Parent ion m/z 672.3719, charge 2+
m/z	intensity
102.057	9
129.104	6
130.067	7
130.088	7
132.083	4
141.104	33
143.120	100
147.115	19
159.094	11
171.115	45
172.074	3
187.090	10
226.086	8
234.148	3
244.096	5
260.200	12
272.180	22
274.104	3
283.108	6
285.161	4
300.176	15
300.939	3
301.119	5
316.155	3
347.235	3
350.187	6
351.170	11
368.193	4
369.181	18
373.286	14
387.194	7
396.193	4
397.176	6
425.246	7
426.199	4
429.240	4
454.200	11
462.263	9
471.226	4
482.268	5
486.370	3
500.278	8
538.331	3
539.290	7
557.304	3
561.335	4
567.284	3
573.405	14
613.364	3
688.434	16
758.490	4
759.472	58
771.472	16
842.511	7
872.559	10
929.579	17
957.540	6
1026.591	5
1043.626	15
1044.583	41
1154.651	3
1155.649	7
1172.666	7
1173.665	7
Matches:
- LWSDAPLVDISK, near certain
PTMs: none
Precursor mass error: +11.9 ppm
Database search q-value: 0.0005
Species: Carnobacterium divergens
Measured neutral mass: 1342.729 Da
Order not fixed by the main ion series: L1-W2, P6-L7
Peaks accounted for: 129.104: y(1)-18; 130.088: y(1)-17; 147.115: y(1); 159.094: immonium W; 234.148: y(2); 272.180: a(2); 300.176: b(2); 347.235: y(3); 462.263: y(4); 561.335: y(5); 771.472: y(7); 842.511: y(8); 957.540: y(9)
Probable co-eluting peptide: GIENGIANSILIK/2 at m/z 671.40, with 171.115: b(2); 260.200: y(2); 373.286: y(3); 471.226: b(5); 486.370: y(4); 573.405: y(5); 758.490: y(7)

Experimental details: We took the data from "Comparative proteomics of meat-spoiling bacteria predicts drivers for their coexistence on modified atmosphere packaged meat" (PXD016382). The sample: material: bacterial cells; medium: meat simulation medium; time: exponential growth phase. enzyme=trypsin. Measured on Q Exactive HF-X (HCD).